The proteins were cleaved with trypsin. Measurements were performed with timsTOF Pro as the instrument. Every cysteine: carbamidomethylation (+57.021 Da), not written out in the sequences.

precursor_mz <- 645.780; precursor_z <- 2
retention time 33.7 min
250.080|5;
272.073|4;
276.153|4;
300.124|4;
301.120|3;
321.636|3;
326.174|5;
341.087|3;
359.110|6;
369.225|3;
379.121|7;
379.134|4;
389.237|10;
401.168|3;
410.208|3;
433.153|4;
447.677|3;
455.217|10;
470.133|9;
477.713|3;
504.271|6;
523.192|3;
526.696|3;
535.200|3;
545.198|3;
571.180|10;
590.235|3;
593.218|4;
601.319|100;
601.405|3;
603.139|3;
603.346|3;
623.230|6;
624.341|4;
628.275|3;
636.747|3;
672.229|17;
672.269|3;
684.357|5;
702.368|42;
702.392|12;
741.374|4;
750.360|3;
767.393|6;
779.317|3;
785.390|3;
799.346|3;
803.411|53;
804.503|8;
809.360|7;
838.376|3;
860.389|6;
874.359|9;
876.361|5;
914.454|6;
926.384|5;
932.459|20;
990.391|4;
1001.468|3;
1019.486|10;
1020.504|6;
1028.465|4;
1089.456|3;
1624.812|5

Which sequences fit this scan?
* [Gln->pyro-Glu]-QCSETTPDLEK (99%)

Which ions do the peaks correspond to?
272.073 (b_2), 276.153 (y_2), 326.174 (int PDL), 341.087 (b_3-18), 389.237 (y_3), 455.217 (int PDLE), 470.133 (b_4-18), 504.271 (y_4), 571.180 (b_5-18), 601.319 (y_5), 672.229 (b_6-18), 684.357 (y_6-18), 702.368 (y_6), 785.390 (y_7-18), 803.411 (y_7), 914.454 (y_8-18), 932.459 (y_8), 1001.468 (y_9-18), 1019.486 (y_9)

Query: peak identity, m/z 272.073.
m/z 272.073: b_2, the first 2 residues (QC), charge 1+.

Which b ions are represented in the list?
b2.